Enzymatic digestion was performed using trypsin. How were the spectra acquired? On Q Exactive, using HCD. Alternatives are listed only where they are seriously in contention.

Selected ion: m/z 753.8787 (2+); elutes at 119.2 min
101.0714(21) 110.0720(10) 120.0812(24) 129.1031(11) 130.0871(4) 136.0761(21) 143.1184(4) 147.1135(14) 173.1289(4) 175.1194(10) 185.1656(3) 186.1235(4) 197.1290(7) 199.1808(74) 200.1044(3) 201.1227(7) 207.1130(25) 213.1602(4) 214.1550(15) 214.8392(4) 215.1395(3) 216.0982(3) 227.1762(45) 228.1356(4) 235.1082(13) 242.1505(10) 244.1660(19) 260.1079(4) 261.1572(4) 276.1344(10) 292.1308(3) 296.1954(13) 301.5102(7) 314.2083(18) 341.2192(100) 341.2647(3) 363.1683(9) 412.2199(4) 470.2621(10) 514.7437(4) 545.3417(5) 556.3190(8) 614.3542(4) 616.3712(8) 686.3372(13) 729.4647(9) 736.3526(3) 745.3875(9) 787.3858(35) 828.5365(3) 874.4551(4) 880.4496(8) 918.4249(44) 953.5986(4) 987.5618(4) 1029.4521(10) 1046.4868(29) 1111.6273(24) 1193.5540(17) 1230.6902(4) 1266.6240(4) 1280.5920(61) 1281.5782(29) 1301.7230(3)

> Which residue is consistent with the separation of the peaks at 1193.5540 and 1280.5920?
The spacing comes out at 87.0380. That corresponds to serine (S), residue mass 87.0320.

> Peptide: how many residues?
13 residues.

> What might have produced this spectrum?
LLSFQMTSEEPPK (confidence 0.99)

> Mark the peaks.
* 341.2192 = y3
* 199.1808 = a2
* 1280.5920 = y11
* 227.1762 = b2
* 918.4249 = y8
* 787.3858 = y7
* 1046.4868 = y9
* 207.1130 = internal SF-CO
* 120.0812 = imm F
* 101.0714 = imm Q
* 244.1660 = y2
* 314.2083 = b3
* 1193.5540 = y10
* 147.1135 = y1
* 296.1954 = b3-H2O
* 235.1082 = internal SF
* 686.3372 = y6
* 129.1031 = y1-H2O
* 1029.4521 = y9-NH3
* 470.2621 = y4
* 276.1344 = internal FQ
* 363.1683 = internal SFQ
* 201.1227 = internal LS
* 130.0871 = y1-NH3
* 514.7437 = y9-H2O(2+)
* 260.1079 = internal QM
* 173.1289 = internal LS-CO

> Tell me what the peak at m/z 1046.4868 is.
The identity of the m/z 1046.4868 peak is y9: the last 9 residues (QMTSEEPPK), charge 1+.